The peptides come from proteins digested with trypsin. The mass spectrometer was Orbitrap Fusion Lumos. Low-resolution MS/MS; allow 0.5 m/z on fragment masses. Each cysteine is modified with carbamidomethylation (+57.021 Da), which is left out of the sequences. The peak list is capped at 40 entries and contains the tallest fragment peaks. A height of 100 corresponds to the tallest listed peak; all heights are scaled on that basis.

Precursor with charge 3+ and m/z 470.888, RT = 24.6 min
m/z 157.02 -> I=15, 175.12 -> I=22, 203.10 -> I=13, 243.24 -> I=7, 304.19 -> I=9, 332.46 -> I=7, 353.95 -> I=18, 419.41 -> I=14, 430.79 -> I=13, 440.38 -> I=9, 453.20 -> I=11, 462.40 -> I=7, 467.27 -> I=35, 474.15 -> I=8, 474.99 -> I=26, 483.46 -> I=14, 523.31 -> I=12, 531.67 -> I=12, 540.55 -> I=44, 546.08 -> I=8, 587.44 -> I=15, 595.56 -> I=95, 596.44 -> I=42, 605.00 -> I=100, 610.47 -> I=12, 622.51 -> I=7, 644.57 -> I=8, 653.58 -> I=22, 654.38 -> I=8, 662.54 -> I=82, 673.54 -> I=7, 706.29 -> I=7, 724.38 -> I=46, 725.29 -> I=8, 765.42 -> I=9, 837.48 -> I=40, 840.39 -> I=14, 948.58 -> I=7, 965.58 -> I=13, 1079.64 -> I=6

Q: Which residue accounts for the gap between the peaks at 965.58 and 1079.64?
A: With a residue mass of 114.04, asparagine (N) matches the gap of 114.06.

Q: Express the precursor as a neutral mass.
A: From (m/z − 1.00728) × 3 we get 1409.642 Da.

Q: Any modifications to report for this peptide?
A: No, there is none to report.

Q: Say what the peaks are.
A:
ion	m/z
y1 +R	175.12
y2 +E	304.19
y3 +Y	467.27
y5 +EK	724.38
y6 +L	837.48
y6²⁺	419.41
y7 +Q	965.58
y7²⁺	483.46
y8 +N	1079.64
y8²⁺	540.55
y9²⁺ +E	605.00
y10²⁺ +D	662.54
b2 +SD	203.10
y5-H2O	706.29
y5-H2O²⁺	353.95
y7-NH3	948.58
y7-H2O²⁺	474.15
y10-H2O²⁺	653.58
y5+i	725.29

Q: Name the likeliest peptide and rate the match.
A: SDENQLEKYER (prob. 99%)

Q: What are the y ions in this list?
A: y1, y2, y3, y5, y6, y7, y8, y9 and y10.

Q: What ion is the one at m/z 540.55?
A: The ion y8²⁺ gives the peak at m/z 540.55; it corresponds to the last 8 residues (NQLEKYER), charge 2+.

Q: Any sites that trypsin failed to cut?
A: Missed cleavages: 1; C-terminal to K8.